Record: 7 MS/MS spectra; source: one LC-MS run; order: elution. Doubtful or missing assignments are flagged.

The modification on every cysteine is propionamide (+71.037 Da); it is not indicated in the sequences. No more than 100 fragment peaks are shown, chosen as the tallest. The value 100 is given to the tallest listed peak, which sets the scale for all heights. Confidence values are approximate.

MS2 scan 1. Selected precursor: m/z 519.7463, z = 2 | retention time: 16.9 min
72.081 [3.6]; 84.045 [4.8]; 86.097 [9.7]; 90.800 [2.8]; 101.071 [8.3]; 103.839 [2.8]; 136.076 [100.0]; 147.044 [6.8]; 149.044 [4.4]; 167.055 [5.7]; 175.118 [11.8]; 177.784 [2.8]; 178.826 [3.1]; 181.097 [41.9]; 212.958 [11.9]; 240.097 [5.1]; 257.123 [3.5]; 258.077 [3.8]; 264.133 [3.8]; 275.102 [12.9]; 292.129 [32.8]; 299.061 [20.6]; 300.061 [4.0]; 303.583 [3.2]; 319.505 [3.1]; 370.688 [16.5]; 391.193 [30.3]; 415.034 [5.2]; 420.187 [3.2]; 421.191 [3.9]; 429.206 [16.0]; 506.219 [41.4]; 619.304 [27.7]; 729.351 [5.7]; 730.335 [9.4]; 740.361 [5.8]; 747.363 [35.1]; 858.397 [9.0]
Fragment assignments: 175.118 y1 +R; 391.193 y3 +SE; 506.219 y4 +N[+0.9840]; 619.304 y5 +L; 747.363 y6 +Q; 292.129 b2 +YQ; 420.187 b3 +Q; 729.351 y6-H2O; 730.335 y6-NH3; 858.397 y7-NH3; 429.206 y7-H2O(2+); 275.102 b2-NH3; 264.133 a2; 257.123 internal QQ; 84.045 immonium E-H2O; 86.097 immonium L/I; 101.071 immonium Q; 136.076 immonium Y
Candidates, best first:
1) YQQLN[+0.9840]SER [99%]
Share of listed intensity explained: 70% | Measured neutral mass: 1037.478 Da

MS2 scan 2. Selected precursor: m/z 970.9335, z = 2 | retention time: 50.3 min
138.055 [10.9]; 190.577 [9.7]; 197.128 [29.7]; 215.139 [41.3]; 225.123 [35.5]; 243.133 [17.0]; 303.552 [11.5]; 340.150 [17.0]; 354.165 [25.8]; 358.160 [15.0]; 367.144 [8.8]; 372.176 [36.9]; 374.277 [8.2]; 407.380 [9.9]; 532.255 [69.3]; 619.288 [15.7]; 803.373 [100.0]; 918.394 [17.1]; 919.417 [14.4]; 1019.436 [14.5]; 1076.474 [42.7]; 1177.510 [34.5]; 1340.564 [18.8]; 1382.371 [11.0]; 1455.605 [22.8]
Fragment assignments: 532.255 y4; 619.288 y5 +S; 803.373 y7 +PS; 918.394 y8 +D; 1019.436 y9 +T; 1076.474 y10 +G; 1177.510 y11 +T; 1340.564 y12 +Y; 1455.605 y13 +D; 243.133 b2 +EI; 372.176 b3 +E; 225.123 b2-H2O; 354.165 b3-H2O; 215.139 a2; 340.150 internal EID-H2O; 358.160 internal EID
Candidates, best first:
1) EIEIDYTGTDPSSPCNK selected as M+1 [99%]
Share of listed intensity explained: 82% | From protein: Cell cycle control protein 50A (TMEM30A, Q17QL5) | Position in protein: 77-93 | Species: Bos taurus | Measured neutral mass: 1939.852 Da (M+1 peak)

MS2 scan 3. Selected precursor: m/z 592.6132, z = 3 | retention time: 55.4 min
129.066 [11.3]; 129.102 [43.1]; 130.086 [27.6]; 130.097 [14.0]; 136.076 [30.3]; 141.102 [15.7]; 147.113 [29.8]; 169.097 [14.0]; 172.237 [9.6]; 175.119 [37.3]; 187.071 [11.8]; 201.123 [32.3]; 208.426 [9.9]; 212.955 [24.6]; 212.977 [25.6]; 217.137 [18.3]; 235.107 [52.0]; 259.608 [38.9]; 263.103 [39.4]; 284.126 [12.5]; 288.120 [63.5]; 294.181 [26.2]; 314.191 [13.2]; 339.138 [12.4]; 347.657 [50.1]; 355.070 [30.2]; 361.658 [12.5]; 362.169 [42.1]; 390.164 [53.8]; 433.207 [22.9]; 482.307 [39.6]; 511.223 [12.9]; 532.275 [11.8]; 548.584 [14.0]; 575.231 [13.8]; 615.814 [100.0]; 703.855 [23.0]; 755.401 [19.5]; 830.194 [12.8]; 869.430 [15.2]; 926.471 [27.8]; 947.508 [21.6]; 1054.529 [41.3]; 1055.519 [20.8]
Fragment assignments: 147.113 y1 +K; 294.181 y2 +F; 755.401 y6; 926.471 y8 +GN; 1054.529 y10 +GA; 259.608 b4(2+); 575.231 b5 +G; 288.120 b5(2+); 390.164 b7(2+) +FG; 129.102 y1-H2O; 130.086 y1-NH3
Candidates, best first:
1) HN[+0.9840]HQGFGAGNFNSLFK [80%]
2) HNHQ[+0.9840]GFGAGNFNSLFK [20%]
From protein: 4-hydroxyphenylpyruvate dioxygenase (HPD, Q5EA20) | Position in protein: 354-369 | Species: Bos taurus | Measured neutral mass: 1774.818 Da

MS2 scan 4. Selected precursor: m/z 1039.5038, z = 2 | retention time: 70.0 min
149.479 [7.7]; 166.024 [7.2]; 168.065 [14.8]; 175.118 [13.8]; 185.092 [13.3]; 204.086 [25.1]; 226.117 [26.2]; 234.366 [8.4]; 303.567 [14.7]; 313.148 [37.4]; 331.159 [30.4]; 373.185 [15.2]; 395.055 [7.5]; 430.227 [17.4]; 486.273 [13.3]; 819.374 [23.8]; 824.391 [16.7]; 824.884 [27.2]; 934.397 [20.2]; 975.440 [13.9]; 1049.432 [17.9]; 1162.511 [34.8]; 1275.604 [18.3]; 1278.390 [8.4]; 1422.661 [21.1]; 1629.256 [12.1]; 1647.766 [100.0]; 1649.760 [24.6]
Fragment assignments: 175.118 y1 +R; 819.374 y6; 934.397 y7 +D; 1049.432 y8 +D; 1162.511 y9 +L; 1275.604 y10 +I; 1422.661 y11 +F; 1647.766 y13 +PQ; 824.391 y13(2+); 331.159 b3 +TTQ; 430.227 b4 +V; 185.092 b2-H2O; 313.148 b3-H2O; 226.117 internal PQ; 373.185 internal PQF
Candidates, best first:
1) TTQVPQFILDDCIQNDR selected as M+1 [99%]
Share of listed intensity explained: 69% | From protein: ATP-dependent RNA helicase A (DHX9, Q28141) | Position in protein: 415-431 | Species: Bos taurus | Measured neutral mass: 2076.993 Da (M+1 peak)

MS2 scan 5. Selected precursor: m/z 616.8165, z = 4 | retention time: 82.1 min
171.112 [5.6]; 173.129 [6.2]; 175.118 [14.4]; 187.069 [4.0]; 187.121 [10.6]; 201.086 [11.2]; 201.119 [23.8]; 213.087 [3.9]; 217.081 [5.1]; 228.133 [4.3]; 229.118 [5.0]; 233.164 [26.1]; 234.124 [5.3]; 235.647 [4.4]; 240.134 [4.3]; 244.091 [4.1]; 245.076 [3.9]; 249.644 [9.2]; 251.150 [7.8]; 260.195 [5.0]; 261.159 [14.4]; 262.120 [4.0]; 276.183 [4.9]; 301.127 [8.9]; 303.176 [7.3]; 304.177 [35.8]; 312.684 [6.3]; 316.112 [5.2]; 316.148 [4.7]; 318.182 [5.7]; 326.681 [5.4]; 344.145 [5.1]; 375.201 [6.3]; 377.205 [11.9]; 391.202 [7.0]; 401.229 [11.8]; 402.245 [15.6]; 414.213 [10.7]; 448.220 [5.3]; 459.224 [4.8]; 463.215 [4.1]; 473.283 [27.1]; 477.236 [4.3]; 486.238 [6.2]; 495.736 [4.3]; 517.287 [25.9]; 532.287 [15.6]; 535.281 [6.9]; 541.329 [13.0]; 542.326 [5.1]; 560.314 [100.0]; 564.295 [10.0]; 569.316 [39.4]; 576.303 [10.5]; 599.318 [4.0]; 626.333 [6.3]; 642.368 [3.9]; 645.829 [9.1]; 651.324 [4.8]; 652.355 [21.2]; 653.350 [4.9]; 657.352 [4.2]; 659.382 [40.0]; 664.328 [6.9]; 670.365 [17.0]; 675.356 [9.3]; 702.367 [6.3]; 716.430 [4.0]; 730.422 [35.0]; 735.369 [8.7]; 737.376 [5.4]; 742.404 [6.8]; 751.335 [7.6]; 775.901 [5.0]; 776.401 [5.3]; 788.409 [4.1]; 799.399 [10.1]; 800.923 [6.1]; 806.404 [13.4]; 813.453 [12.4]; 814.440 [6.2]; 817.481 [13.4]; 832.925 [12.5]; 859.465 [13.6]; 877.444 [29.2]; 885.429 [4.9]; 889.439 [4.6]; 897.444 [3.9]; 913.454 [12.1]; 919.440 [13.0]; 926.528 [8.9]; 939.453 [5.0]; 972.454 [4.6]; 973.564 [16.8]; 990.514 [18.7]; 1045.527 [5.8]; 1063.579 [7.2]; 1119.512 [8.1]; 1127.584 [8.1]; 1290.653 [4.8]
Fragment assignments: 260.195 y2 +LK; 535.281 y4 +QM[+15.9949]; 664.328 y5 +E; 735.369 y6 +A; 806.404 y7 +A; 877.444 y8 +A; 990.514 y9 +L; 1127.584 y10 +H; 564.295 y10(2+); 1290.653 y11 +Y; 645.829 y11(2+); 702.367 y12(2+) +L; 775.901 y13(2+) +F; 832.925 y14(2+) +N; 897.444 y15(2+) +E; 304.177 b2 +RF; 401.229 b3 +P; 201.119 b3(2+); 249.644 b4(2+) +P; 569.316 b5 +A; 670.365 b6 +T; 799.399 b7 +E; 913.454 b8 +N; 737.376 b12(2+); 742.404 y7-CH4SO; 926.528 y9-CH4SO; 1063.579 y10-CH4SO; 800.923 y14-CH4SO(2+); 939.453 y16-NH3(2+); 652.355 b6-H2O; 326.681 b6-H2O(2+); 391.202 b7-H2O(2+); 448.220 b8-H2O(2+); 276.183 a2; 642.368 a6; 375.201 internal NFL; 414.213 internal LYH; 776.401 y13(2+) isotope
Candidates, best first:
1) RFPPATENFLYHLAAAEQM[+15.9949]LK selected as M+1 [99%]
Share of listed intensity explained: 39% | From protein: DENN domain containing 10 (DENND10, A0ABI0NIS7) | Position in protein: 338-358 | Species: Bos taurus | Measured neutral mass: 2463.237 Da (M+1 peak)

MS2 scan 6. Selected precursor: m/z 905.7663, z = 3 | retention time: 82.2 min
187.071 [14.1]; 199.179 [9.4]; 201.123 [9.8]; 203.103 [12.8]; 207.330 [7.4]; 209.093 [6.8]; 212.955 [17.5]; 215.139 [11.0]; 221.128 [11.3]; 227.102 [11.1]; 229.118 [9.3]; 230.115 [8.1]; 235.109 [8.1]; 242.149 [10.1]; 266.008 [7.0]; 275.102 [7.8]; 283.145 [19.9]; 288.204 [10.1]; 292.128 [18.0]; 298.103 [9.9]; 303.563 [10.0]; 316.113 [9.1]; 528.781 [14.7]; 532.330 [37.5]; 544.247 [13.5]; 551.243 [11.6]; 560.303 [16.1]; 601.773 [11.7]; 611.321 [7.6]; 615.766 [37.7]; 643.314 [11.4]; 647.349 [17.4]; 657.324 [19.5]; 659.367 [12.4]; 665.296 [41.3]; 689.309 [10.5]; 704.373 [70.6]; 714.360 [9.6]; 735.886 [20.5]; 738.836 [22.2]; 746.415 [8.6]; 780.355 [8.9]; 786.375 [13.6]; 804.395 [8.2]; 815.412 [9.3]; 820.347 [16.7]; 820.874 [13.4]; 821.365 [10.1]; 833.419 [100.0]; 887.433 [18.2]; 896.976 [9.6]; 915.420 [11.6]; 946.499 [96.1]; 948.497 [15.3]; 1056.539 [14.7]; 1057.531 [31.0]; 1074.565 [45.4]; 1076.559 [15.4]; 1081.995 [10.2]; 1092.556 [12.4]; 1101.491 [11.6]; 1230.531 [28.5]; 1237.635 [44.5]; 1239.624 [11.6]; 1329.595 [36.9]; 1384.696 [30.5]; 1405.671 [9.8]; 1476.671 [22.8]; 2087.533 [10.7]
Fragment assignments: 288.204 y2 +LR; 532.330 y4 +ML; 647.349 y5 +D; 704.373 y6 +G; 833.419 y7 +E; 946.499 y8 +L; 1074.565 y9 +Q; 1237.635 y10 +Y; 1384.696 y11 +F; 544.247 b4; 657.324 b5 +I; 786.375 b6 +E; 915.420 b7 +E; 1101.491 b9 +GE; 551.243 b9(2+); 1230.531 b10 +E; 615.766 b10(2+); 1329.595 b11 +V; 665.296 b11(2+); 1476.671 b12 +F; 738.836 b12(2+); 815.412 y7-H2O; 1056.539 y9-H2O; 1057.531 y9-NH3; 528.781 y9-H2O(2+); 227.102 b2-NH3; 187.071 internal EG; 201.123 internal EV-CO; 229.118 internal EV; 242.149 internal QL; 292.128 internal YQ; 298.103 internal EEG-H2O; 316.113 internal EEG
Candidates, best first:
1) KDYHIEEGEEVFYQLEGDMLLR selected as M+2 [99%]
Share of listed intensity explained: 68% | From protein: 3-hydroxyanthranilate 3,4-dioxygenase (HAAO, Q0VCA8) | Position in protein: 44-65 | Species: Bos taurus | Measured neutral mass: 2714.277 Da (M+2 peak)

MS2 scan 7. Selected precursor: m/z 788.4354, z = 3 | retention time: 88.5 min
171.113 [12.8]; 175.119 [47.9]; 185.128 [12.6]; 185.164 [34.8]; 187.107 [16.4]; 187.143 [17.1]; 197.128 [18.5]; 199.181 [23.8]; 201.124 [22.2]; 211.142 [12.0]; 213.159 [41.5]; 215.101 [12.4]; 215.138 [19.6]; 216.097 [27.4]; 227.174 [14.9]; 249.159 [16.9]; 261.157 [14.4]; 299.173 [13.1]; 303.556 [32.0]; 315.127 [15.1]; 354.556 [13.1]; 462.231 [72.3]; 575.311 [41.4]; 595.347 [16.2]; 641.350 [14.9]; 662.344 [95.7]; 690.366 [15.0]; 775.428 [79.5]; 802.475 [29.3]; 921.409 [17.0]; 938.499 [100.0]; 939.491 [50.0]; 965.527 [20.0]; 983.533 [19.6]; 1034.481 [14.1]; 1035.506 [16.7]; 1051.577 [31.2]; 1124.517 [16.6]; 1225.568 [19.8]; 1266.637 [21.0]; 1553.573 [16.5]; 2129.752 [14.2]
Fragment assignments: 175.119 y1 +R; 462.231 y4 +GTE; 575.311 y5 +L; 662.344 y6 +S; 775.428 y7 +L; 938.499 y8 +Y; 1051.577 y9 +L; 213.159 b2 +VL; 983.533 b9; 965.527 b9-H2O; 185.164 a2; 171.113 internal LG; 187.143 internal TI-CO; 197.128 internal TI-H2O; 199.181 internal LL-CO; 201.124 internal IS; 215.138 internal TI; 216.097 internal SQ; 227.174 internal LL; 299.173 internal GQL; 315.127 internal EGQ
Candidates, best first:
1) VLEGQLLETISQLYLSLGTER selected as M+1 [90%]
Share of listed intensity explained: 66% | From protein: SH3 domain and tetratricopeptide repeats 1 (SH3TC1, G3MZW4) | Position in protein: 1031-1051 | Species: Bos taurus | Measured neutral mass: 2362.284 Da (M+1 peak)

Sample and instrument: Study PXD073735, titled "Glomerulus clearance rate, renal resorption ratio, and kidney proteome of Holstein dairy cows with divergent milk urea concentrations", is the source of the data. Biological source: Bos taurus. Sample conditions: strain: German Holstein; material: kidney cortex and medulla; medium: total mixed ration, 15% crude protein. Peptides were produced with trypsin as the protease. Instrument | Q Exactive HF.